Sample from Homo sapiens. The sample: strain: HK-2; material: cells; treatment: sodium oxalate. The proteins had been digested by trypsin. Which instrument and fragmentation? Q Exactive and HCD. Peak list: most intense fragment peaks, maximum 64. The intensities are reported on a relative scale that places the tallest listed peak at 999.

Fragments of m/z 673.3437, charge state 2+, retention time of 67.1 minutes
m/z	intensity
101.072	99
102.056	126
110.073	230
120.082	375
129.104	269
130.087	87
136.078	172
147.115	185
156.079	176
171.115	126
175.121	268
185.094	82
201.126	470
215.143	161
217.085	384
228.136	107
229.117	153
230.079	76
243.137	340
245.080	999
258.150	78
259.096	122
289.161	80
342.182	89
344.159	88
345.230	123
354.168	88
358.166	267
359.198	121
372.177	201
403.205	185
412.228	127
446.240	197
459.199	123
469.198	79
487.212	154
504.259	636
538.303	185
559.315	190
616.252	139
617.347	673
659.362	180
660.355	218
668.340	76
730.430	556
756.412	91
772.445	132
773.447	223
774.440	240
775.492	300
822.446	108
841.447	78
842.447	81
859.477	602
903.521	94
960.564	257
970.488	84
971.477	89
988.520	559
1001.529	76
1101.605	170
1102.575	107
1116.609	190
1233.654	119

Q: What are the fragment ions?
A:
immonium E 102.06
y1 175.12
internal-LT 215.14
a2 217.09
internal-EL 243.14
b2 245.08
internal-EE 259.10
b3 358.17
b4-H2O 469.20
b4 487.21
y4 504.26
b5 616.25
y5 617.35
y6 730.43
y7-NH3 842.45
y7 859.48
y8 988.52
y9 1101.61

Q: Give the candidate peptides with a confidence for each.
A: DELEELLTNNR - 99%